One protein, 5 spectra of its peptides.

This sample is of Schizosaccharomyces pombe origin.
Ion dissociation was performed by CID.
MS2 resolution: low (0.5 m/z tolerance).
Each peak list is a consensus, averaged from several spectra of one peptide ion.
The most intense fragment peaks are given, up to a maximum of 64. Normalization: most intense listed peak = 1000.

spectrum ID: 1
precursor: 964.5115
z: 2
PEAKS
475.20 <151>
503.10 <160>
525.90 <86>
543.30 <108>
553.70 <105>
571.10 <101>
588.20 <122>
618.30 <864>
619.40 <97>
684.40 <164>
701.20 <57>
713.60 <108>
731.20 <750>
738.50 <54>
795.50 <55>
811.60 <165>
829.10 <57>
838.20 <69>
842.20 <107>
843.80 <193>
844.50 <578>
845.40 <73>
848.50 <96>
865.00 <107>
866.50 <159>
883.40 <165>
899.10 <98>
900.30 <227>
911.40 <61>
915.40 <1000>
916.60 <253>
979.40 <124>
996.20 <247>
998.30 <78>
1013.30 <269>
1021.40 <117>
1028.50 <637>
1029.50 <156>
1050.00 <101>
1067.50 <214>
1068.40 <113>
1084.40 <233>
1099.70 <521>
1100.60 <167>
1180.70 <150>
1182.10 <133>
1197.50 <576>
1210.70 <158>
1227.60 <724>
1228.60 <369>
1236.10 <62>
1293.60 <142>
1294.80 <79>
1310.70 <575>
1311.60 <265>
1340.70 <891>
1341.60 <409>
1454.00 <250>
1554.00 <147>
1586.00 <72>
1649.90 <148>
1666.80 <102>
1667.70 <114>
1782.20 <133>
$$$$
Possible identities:
* NDNMIIQAIAILDQLDK (0.99)
What each peak is:
503.10,y4
618.30,y5
731.20,y6
844.50,y7
915.40,y8
1028.50,y9
1099.70,y10
1227.60,y11
1340.70,y12
1454.00,y13
475.20,b4
588.20,b5
701.20,b6
829.10,b7
900.30,b8
1013.30,b9
1084.40,b10
1197.50,b11
1310.70,b12
1666.80,b15
571.10,b5-NH3
684.40,b6-NH3
883.40,b8-NH3
1067.50,b10-NH3
1293.60,b12-NH3
1649.90,b15-NH3
619.40,y5 isotope
845.40,y7 isotope
916.60,y8 isotope
1029.50,y9 isotope
1068.40,b10-NH3 isotope
1100.60,y10 isotope
1228.60,y11 isotope
1311.60,b12 isotope
1341.60,y12 isotope
1667.70,b15 isotope

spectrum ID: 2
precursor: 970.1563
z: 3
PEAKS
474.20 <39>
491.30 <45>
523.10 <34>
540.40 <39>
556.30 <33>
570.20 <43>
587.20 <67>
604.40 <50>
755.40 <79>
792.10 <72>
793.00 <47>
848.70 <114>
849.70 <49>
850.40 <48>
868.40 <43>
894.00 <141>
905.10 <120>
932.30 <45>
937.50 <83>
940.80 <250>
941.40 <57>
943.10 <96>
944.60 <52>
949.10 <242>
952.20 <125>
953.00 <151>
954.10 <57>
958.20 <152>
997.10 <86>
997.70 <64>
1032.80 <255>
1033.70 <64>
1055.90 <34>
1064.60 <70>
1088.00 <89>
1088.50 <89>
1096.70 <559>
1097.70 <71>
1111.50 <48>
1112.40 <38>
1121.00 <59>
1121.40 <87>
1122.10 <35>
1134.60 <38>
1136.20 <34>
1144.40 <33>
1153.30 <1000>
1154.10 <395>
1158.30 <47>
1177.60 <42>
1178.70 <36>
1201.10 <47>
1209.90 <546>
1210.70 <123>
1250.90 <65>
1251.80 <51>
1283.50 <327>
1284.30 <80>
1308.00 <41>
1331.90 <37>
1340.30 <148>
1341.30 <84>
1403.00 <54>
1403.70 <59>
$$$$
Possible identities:
* NDNM(ox)IIQAIAILDQLDKDINTFAM(ox)R (0.99)
What each peak is:
540.40,y4
755.40,y6
868.40,y7
1111.50,y9
792.10,y13 2+
848.70,y14 2+
905.10,y15 2+
940.80,y16 2+
997.10,y17 2+
1032.80,y18 2+
1096.70,y19 2+
1153.30,y20 2+
1209.90,y21 2+
1283.50,y22 2+
1340.30,y23 2+
894.00,y23 3+
491.30,b4
604.40,b5
1134.60,b20 2+
474.20,b4-NH3
587.20,b5-NH3
1088.00,y19-H2O 2+ or y19-NH3 2+
1112.40,y9 isotope

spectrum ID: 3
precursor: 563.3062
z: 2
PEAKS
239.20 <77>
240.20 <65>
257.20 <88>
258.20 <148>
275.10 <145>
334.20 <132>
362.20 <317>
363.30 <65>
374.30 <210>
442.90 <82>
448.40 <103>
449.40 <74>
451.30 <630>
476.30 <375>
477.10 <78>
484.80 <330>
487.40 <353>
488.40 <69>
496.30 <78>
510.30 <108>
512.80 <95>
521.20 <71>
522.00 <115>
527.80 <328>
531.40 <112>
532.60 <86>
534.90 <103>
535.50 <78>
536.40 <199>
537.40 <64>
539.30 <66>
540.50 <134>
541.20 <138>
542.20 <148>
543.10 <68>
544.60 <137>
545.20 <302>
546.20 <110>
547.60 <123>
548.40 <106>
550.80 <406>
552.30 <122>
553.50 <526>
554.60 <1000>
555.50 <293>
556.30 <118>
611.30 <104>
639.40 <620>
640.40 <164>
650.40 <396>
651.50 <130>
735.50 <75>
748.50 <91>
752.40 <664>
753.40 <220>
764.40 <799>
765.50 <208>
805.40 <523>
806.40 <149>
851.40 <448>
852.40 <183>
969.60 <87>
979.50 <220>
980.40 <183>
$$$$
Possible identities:
* Q(pyro)LHNYLVQK (0.99)
What each peak is:
275.10,y2
374.30,y3
487.40,y4
650.40,y5
764.40,y6
451.30,y7 2+
362.20,b3
476.30,b4
639.40,b5
752.40,b6
851.40,b7
979.50,b8
257.20,y2-H2O
258.20,y2-NH3
735.50,b6-NH3
334.20,a3
611.30,a5
554.60,parent-H2O 2+
363.30,b3 isotope
477.10,b4 isotope
488.40,y4 isotope
640.40,b5 isotope
651.50,y5 isotope
753.40,b6 isotope
765.50,y6 isotope
852.40,b7 isotope

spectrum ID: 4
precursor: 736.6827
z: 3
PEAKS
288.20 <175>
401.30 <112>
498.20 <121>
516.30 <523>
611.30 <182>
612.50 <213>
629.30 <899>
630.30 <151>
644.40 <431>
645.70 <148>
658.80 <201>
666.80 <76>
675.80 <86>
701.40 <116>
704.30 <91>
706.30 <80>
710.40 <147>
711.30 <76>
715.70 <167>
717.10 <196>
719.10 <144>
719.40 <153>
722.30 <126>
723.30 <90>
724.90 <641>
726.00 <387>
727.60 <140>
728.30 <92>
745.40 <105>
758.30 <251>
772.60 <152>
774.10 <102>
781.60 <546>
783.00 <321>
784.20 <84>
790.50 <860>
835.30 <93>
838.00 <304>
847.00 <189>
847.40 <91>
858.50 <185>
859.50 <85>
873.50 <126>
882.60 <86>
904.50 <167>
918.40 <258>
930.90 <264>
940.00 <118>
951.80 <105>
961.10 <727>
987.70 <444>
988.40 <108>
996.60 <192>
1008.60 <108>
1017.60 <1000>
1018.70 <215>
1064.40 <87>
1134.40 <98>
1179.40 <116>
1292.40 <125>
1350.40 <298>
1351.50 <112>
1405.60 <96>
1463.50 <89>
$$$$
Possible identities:
* SEIDAIEC(cam)DTSELTQDLLR (0.99)
What each peak is:
288.20,y2
401.30,y3
516.30,y4
644.40,y5
745.40,y6
858.50,y7
645.70,y11 2+
790.50,y13 2+
882.60,y15 2+
940.00,y16 2+
996.60,y17 2+
629.30,b6
758.30,b7
918.40,b8
1134.40,b10
1350.40,b12
675.80,b12 2+
1463.50,b13
783.00,b14 2+
904.50,b16 2+
961.10,b17 2+
1017.60,b18 2+
781.60,y13-H2O 2+
873.50,y15-H2O 2+
930.90,y16-H2O 2+
498.20,b5-H2O
666.80,b12-H2O 2+
1008.60,b18-H2O 2+
611.30,b6-H2O or b11 2+
838.00,b15-H2O 2+ or y14-H2O 2+
847.00,b15 2+ or y14 2+
987.70,y8 or y17-H2O 2+
630.30,b6 isotope
859.50,y7 isotope
1351.50,b12 isotope

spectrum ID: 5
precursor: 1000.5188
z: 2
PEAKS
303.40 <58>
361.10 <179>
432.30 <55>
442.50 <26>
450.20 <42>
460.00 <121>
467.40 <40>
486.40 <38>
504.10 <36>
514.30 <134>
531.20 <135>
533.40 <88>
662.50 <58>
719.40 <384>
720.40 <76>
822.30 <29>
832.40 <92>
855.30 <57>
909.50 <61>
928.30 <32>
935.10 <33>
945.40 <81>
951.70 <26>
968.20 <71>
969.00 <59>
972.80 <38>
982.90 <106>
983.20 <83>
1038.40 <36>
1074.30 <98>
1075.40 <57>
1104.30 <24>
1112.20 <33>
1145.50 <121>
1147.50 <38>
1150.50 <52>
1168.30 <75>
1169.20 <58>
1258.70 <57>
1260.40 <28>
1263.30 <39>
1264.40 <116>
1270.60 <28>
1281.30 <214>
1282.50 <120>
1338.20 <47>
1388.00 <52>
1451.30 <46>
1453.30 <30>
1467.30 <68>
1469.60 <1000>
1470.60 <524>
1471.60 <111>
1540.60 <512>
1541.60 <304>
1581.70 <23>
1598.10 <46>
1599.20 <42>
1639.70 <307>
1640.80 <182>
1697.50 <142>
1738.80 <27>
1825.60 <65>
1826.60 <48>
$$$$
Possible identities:
* M(ox)NVVAPNLAELIGEMVGAR (0.99)
What each peak is:
533.40,y5
719.40,y7
832.40,y8
945.40,y9
1074.30,y10
1145.50,y11
1258.70,y12
1469.60,y14
1540.60,y15
1639.70,y16
1738.80,y17
361.10,b3
460.00,b4
531.20,b5
855.30,b8
1168.30,b11
1281.30,b12
1697.50,b16
1825.60,b18
928.30,y9-NH3
514.30,b5-NH3
1038.40,b10-NH3
1150.50,b11-H2O
1264.40,b12-NH3
1581.70,b15-NH3
720.40,y7 isotope
1075.40,y10 isotope
1169.20,b11 isotope
1282.50,b12 isotope
1470.60,y14 isotope
1541.60,y15 isotope
1640.80,y16 isotope
1826.60,b18 isotope

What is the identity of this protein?
Nucleolar protein 56 (nop56, O94514).

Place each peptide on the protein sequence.
SEIDAIECDTSELTQDLLR (107-125), NDNMIIQAIAILDQLDK (166-182), NDNMIIQAIAILDQLDKDINTFAMR (166-190), QLHNYLVQK (283-291), MNVVAPNLAELIGEMVGAR (292-310).

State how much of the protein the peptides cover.
14%, that is 72 of 497 residues.